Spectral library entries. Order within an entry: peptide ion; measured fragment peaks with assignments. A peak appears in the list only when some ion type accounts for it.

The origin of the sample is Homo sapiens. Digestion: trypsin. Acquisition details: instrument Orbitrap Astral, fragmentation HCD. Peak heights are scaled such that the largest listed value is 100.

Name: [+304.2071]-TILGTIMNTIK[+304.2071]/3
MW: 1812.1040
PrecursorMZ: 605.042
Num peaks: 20
198.086 8 internal-NT-H2O
215.138 6 internal-TI
216.097 10 internal-NT
305.215 9 intact tag
406.262 11 b1
451.320 100 y1
519.345 39 b2
564.401 41 y2
632.430 36 b3
665.450 8 y3
689.452 13 b4
761.479 14 y4-H2O
772.490 41 b5-H2O
779.493 15 y4
790.498 57 b5
885.571 9 b6-H2O
903.583 32 b6
910.531 6 y5
1034.620 8 b7
1231.704 5 b9-H2O
Probability: 0.99